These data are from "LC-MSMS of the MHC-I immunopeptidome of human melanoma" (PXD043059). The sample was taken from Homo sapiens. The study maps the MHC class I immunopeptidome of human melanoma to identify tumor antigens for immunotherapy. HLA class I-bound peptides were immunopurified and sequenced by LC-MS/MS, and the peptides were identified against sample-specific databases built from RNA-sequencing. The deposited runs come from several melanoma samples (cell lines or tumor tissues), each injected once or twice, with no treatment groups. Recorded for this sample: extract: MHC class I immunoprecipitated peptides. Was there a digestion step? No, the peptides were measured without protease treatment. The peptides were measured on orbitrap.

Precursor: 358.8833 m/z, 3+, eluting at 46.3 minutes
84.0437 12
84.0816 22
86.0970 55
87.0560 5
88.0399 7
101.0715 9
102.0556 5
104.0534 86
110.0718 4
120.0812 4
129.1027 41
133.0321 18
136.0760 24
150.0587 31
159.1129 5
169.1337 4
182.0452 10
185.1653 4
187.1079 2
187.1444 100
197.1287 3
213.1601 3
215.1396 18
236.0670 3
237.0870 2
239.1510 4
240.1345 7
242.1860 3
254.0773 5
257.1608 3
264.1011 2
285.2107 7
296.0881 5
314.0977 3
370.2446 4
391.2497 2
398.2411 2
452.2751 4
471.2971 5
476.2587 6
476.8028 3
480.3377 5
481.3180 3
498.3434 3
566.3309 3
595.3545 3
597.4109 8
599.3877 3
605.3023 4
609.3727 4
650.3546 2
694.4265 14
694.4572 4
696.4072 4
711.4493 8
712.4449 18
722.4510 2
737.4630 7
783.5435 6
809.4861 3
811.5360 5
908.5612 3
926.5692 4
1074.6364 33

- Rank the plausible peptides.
  TLKQKLVNM
Chance of being right: 0.99

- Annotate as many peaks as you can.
  84.04,imm(Q-NH3)
84.08,imm(K-NH3)
86.10,imm(L/I)
87.06,imm(N)
101.07,imm(Q)
104.05,imm(M)
150.06,y(1)
185.17,internal-LV-CO
187.14,a(2)
197.13,b(2)-H2O
213.16,internal-LV
215.14,b(2)
242.19,internal-LK
257.16,internal-KQ
264.10,y(2)
370.24,internal-LKQ
471.30,b(4)
476.26,y(4)
498.34,internal-LKQK
599.39,b(5)
694.46,b(6)-H2O
783.54,a(7)
811.54,b(7)
908.56,b(8)-NH3
1074.64,precursor

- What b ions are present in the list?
  b2, b4, b5 and b7.

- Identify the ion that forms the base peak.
  m/z 187.1444 is a(2): the first 2 residues (TL), charge 1+, minus CO.